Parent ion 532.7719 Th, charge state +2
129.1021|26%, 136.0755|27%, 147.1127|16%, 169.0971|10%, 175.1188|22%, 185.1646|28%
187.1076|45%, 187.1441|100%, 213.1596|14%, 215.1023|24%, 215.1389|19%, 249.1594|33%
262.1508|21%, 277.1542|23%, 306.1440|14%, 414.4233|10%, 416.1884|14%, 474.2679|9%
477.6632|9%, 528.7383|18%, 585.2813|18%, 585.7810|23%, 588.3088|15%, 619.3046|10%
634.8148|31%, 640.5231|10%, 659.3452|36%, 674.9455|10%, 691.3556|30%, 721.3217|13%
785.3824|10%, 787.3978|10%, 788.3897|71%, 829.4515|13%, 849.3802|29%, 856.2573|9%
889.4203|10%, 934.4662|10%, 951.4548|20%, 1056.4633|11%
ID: IYEANGELR
Probability correct: 99%
Mods: none
Chemical formula: C46H73N13O16
Monoisotopic mass: 1063.5298 Da
Cleavages seen: 6 of 8
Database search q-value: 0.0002
Protein: Calcineurin-like phosphoesterase domain-containing protein (CHLRE_03g152900v5, A0A2K3DVT9)
Protein's organism: Chlamydomonas reinhardtii
Stretches of unproven order: G6-L8
Fragment ions:
129.1021|26% [?], 136.0755|27% [imm Y], 147.1127|16% [?], 169.0971|10% [?], 175.1188|22% [y(1)], 185.1646|28% [?]
187.1076|45% [?], 187.1441|100% [?], 213.1596|14% [?], 215.1023|24% [?], 215.1389|19% [?], 249.1594|33% [a(2)]
262.1508|21% [?], 277.1542|23% [b(2)], 306.1440|14% [?], 414.4233|10% [?], 416.1884|14% [?], 474.2679|9% [y(4)]
477.6632|9% [?], 528.7383|18% [?], 585.2813|18% [?], 585.7810|23% [?], 588.3088|15% [y(5)], 619.3046|10% [?]
634.8148|31% [?], 640.5231|10% [?], 659.3452|36% [y(6)], 674.9455|10% [?], 691.3556|30% [?], 721.3217|13% [?]
785.3824|10% [?], 787.3978|10% [?], 788.3897|71% [y(7)], 829.4515|13% [?], 849.3802|29% [?], 856.2573|9% [?]
889.4203|10% [?], 934.4662|10% [?], 951.4548|20% [y(8)], 1056.4633|11% [?]

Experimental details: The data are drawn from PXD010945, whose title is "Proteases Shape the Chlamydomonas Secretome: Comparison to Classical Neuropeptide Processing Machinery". Derived from Chlamydomonas reinhardtii. Soluble mating secretome separated by SDS-PAGE, gel slices in-gel digested with trypsin; nanoUPLC C18 reversed-phase, 3-35% acetonitrile gradient, Orbitrap Fusion DDA; Mascot search. Conditions of this sample: material: soluble secretome of mating gametes; extract: SDS-PAGE gel slice, tryptic digest. Digestion enzyme: trypsin. Note that the instrument was Orbitrap Fusion.